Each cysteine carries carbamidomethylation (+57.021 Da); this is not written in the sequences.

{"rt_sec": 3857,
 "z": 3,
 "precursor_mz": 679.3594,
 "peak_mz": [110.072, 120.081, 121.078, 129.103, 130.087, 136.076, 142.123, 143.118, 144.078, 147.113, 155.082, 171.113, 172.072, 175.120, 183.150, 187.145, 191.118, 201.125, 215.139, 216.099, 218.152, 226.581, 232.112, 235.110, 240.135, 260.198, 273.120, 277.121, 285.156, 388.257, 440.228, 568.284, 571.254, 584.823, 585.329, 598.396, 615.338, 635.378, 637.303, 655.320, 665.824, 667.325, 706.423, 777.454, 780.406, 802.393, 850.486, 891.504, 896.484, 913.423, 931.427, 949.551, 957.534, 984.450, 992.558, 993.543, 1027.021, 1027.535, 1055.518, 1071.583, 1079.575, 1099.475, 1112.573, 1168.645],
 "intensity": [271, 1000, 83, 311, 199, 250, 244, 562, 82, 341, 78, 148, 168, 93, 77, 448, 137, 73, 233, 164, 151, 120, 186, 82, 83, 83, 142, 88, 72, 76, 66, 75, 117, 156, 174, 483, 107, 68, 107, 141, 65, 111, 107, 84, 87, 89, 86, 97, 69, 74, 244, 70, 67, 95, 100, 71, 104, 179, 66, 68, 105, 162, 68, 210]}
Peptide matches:
#1 RAPDQSFELTNAAIDFLK: 0.99
Elemental formula: C91H142N24O29; Calculated mass: 2035.0375 Da; Mass error: +9.3 ppm; Backbone bonds with an ion: 12 of 17; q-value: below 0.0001; Precursor neutral mass: 2035.056 Da; Residues the ladder does not order: R1-D4, I14-F16
Peak labels: 120.08 [immonium F], 129.10 [y(1)-H2O], 130.09 [y(1)-NH3], 147.11 [y(1)], 260.20 [y(2)], 440.23 [b(4)], 568.28 [b(5)], 635.38 [y(5)], 637.30 [b(6)-H2O], 655.32 [b(6)], 665.82 [b(12)^2], 706.42 [y(6)], 777.45 [y(7)], 802.39 [b(7)], 891.50 [y(8)], 913.42 [b(8)-H2O], 931.43 [b(8)], 992.56 [y(9)]

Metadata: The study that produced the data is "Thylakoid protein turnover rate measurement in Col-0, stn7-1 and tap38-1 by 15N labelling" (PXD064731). Species sampled: Arabidopsis thaliana. Conditions of this sample: strain: Col-0; genotype: wild type; treatment: 15N metabolic labelling. Proteins were cut into peptides with trypsin. The instrument in this experiment was Orbitrap Exploris 240; ions were fragmented by HCD.